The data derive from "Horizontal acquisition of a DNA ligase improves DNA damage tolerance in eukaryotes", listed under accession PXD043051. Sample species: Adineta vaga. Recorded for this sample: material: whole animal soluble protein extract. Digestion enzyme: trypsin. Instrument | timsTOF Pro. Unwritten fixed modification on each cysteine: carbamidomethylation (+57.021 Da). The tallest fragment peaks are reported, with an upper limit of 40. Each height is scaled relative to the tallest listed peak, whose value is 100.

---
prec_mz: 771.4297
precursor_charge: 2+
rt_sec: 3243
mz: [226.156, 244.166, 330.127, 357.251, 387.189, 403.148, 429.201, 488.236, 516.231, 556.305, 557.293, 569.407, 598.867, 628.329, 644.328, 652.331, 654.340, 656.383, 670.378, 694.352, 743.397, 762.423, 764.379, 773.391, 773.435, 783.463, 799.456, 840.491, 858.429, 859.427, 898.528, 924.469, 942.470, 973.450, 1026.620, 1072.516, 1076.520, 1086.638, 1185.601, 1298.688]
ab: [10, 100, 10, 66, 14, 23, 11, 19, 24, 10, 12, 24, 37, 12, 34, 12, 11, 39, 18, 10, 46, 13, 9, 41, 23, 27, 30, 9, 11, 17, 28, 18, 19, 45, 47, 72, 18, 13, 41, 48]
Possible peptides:
* TEDGLKVDDVILPK | firm, 99%
Modified residues: none
Chemical formula: C68H116N16O24
Theoretical neutral mass: 1540.8348 Da
Explained intensity: 72%
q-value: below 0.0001
Neutral mass: 1540.845 Da
Order taken from the database: T1-E2, P13-K14
Peaks accounted for:
* 226.156 = y2-H2O+
* 244.166 = y2+
* 357.251 = y3+
* 403.148 = b4+
* 429.201 = internal-VDDV
* 488.236 = a5+
* 516.231 = b5+
* 569.407 = y5+
* 598.867 = y11++
* 644.328 = b6+
* 656.383 = y12++
* 743.397 = b7+
* 762.423 = parent-H2O++
* 799.456 = y7+
* 858.429 = b8+
* 898.528 = y8+
* 973.450 = b9+
* 1026.620 = y9+
* 1072.516 = b10+
* 1185.601 = b11+
* 1298.688 = b12+